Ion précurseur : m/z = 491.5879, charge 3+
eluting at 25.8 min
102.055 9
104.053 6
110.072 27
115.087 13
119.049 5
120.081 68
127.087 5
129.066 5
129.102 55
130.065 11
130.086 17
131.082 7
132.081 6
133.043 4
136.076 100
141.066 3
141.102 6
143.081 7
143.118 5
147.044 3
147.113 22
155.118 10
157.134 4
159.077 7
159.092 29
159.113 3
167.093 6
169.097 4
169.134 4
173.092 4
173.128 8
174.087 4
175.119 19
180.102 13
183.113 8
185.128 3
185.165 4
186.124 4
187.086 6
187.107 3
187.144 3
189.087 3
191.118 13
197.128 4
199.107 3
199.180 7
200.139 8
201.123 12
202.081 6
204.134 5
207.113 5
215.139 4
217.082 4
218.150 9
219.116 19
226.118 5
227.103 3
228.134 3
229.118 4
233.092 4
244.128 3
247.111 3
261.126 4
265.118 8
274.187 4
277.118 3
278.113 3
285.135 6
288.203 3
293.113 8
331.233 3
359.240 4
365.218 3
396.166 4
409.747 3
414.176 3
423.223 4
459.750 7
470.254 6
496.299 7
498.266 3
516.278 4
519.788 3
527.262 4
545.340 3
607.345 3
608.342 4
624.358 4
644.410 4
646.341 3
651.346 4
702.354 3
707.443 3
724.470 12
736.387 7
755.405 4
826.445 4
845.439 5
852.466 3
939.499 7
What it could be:
#1 AAYEVSDLQHAIR | 99%
Molecular formula: C64H101N19O21 | Precursor error: -0.0 ppm | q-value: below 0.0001 | Taxon: Aliivibrio salmonicida | Residues the ladder does not order: Y3-E4, D7-L8
Fragment matches:
  175.119 y1
  288.203 y2
  359.240 y3
  496.299 y4
  624.358 y5
  852.466 y7
  939.499 y8
  470.254 y8++
  519.788 y9++
  143.081 b2
  115.087 a2
  102.055 immonium E
  110.072 immonium H
  136.076 immonium Y
Likely also present: KTGTAGWYNSAAFDKFAK [z=4] - y1 147.113, y2 218.150, y3 365.218, b6 516.278, y5 608.342, b7 702.354, y6 755.405, y7 826.445

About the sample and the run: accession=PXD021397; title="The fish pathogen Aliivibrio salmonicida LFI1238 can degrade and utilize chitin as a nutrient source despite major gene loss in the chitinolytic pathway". The sample was prepared from Aliivibrio salmonicida LFI1238. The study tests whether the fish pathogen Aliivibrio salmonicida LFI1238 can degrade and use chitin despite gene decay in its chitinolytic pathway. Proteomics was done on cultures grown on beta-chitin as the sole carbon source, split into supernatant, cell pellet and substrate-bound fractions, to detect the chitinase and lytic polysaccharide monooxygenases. Conditions of this sample: strain: LFI1238; medium: minimal medium with 1% beta-chitin as sole carbon source; time: mid-exponential phase. Digestion: trypsin. Spectra were acquired by HCD fragmentation; the instrument was Q Exactive.